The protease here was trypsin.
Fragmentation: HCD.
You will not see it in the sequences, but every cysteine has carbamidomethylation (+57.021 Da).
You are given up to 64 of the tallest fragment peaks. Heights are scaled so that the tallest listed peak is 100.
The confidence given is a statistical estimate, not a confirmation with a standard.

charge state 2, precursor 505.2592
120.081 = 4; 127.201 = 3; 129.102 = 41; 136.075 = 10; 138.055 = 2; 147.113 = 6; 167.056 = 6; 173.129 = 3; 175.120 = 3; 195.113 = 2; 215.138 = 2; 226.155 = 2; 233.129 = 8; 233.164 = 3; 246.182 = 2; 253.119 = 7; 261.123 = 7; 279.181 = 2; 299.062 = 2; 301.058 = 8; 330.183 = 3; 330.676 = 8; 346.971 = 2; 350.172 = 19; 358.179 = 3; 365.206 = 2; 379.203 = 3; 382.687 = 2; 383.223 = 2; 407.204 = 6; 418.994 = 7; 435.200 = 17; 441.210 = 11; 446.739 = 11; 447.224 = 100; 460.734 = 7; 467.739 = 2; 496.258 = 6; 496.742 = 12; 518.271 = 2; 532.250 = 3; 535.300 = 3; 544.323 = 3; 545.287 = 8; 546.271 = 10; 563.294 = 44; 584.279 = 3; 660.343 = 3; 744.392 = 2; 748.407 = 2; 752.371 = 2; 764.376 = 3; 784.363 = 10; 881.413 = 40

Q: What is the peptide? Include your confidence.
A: KPAEHPPYA
Posterior probability: 99%
Alternative assignments: nothing close

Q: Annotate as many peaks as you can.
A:
- Imm-Y, 136.08
- PP internal, 195.11
- b2+, 226.16
- PY-CO internal, 233.13
- y2+, 253.12
- PY internal, 261.12
- b3-H2O+, 279.18
- b6++, 330.68
- y3+, 350.17
- PPY internal, 358.18
- b7++, 379.20
- PAEH internal, 435.20
- y8++, 441.21
- y4+, 447.22
- b8++, 460.73
- prec-H2O++, 496.26
- prec-NH3++, 496.74
- PAEHP internal, 532.25
- a5+, 535.30
- b5-H2O+, 545.29
- b5-NH3+, 546.27
- b5+, 563.29
- y5+, 584.28
- b6+, 660.34
- y7+, 784.36
- y8+, 881.41

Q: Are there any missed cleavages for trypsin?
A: Zero.

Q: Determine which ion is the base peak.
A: The signal at m/z 447.224 corresponds to y4+, namely the last 4 residues (PPYA), charge 1+.